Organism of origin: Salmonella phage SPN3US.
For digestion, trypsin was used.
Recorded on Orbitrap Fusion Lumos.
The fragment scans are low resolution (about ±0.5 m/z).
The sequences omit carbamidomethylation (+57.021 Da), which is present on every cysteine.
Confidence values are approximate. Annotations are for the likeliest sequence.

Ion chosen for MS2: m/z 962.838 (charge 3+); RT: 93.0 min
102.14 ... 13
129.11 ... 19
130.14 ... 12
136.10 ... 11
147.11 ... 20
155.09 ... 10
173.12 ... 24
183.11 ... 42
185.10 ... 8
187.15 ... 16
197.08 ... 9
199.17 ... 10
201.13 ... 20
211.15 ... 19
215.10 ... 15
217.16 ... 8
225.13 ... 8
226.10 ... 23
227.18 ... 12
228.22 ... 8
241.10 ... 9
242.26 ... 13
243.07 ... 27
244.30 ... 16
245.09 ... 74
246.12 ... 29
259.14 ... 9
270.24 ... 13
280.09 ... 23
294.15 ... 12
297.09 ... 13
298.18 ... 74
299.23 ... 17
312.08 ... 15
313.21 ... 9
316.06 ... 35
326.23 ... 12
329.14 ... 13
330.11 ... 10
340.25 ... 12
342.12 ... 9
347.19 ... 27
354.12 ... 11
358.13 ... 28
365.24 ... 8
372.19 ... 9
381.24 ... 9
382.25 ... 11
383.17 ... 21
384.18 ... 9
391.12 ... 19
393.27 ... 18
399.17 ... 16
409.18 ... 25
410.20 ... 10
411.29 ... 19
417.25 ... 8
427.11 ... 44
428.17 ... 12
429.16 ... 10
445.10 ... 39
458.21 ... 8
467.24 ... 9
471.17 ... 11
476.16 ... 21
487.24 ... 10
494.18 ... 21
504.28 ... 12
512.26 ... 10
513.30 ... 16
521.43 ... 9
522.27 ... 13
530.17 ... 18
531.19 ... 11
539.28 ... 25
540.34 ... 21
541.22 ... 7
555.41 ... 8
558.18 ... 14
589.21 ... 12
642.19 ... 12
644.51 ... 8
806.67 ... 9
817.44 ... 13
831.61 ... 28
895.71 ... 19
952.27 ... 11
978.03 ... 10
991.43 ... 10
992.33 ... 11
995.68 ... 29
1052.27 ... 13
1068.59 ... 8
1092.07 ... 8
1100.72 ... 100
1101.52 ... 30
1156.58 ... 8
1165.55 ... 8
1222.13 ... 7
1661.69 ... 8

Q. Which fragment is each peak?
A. 147.11 (y1+), 246.12 (y2+), 347.19 (y3+), 476.16 (y4+), 589.21 (y5+), 817.44 (y7+), 409.18 (y7++), 1661.69 (y14+), 831.61 (y14++), 895.71 (y15++), 952.27 (y16++), 995.68 (y17++), 1052.27 (y18++), 1100.72 (y19++), 1165.55 (y20++), 1222.13 (y21++), 201.13 (b2+), 316.06 (b3+), 445.10 (b4+), 558.18 (b5+), 329.14 (y3-H2O+), 458.21 (y4-H2O+), 183.11 (b2-H2O+), 427.11 (b4-H2O+), 173.12 (a2+), 417.25 (a4+), 530.17 (a5+), 136.10 (immonium Y), 428.17 (b4-H2O+ M+1)

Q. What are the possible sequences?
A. EADELEPLSIQPIYRPFAPMIETVK
P(correct): 99%

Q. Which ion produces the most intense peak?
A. What appears at m/z 1100.72 is y19++, namely the last 19 residues (PLSIQPIYRPFAPMIETVK), charge 2+.